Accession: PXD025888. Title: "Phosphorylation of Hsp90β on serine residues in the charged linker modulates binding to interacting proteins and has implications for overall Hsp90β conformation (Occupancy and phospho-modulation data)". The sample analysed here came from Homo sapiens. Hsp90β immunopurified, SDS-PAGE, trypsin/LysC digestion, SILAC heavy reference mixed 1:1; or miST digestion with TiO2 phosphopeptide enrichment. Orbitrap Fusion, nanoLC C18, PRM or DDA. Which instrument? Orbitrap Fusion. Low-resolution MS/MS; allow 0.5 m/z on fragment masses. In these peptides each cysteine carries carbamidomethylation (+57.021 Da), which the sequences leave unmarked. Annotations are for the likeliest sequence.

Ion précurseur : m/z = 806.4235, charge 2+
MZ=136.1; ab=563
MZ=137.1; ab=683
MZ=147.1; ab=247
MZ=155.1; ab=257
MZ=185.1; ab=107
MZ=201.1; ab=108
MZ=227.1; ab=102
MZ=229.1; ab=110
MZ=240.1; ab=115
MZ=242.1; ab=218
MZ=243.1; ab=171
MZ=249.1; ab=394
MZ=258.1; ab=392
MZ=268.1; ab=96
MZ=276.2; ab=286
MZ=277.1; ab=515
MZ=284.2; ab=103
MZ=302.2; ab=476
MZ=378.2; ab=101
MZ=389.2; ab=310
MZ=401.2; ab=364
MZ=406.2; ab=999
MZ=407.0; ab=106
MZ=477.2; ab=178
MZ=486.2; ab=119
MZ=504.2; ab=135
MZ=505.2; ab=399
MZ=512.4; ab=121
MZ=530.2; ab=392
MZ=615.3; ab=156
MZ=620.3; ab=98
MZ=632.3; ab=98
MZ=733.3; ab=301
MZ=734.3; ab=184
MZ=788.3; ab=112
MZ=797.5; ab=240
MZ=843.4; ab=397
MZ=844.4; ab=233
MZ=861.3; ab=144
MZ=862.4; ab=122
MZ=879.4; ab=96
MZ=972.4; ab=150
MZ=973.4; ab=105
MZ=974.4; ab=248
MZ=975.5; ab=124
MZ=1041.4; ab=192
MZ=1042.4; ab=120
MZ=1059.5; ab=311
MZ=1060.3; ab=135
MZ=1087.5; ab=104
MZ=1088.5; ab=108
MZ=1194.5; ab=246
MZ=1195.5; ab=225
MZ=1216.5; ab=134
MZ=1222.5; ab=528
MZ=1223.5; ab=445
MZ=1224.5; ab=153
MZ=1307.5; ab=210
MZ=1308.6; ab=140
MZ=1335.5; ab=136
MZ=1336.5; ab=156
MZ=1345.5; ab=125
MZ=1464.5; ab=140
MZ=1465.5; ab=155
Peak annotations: 155.1 (y1 +K[Label:13C(6)15N(2)]); 242.1 (y2 +S); 389.2 (y3 +F); 504.2 (y4 +D); 632.3 (y5 +Q); 733.3 (y6 +T); 861.3 (y7 +Q); 974.4 (y8 +L); 1087.5 (y9 +L); 1216.5 (y10 +E); 268.1 (b2 +K[Label:13C(6)15N(2)]M); 879.4 (b7); 137.1 (y1-H2O); 486.2 (y4-H2O); 615.3 (y5-NH3); 378.2 (b3-H2O); 620.3 (b5-H2O); 240.1 (a2); 797.5 (precursor-H2O 2+); 975.5 (y8 isotope)
Suggested sequence: K[Label:13C(6)15N(2)]MQELLQTQDFSK[Label:13C(6)15N(2)] 99%
Elemental formula: C57[13C]12H114N14[15N]4O23S
Theoretical neutral mass: 1610.8309 Da
Bond coverage: 11 of 12
From protein: EH domain-containing protein 1 (EHD1, Q9H4M9)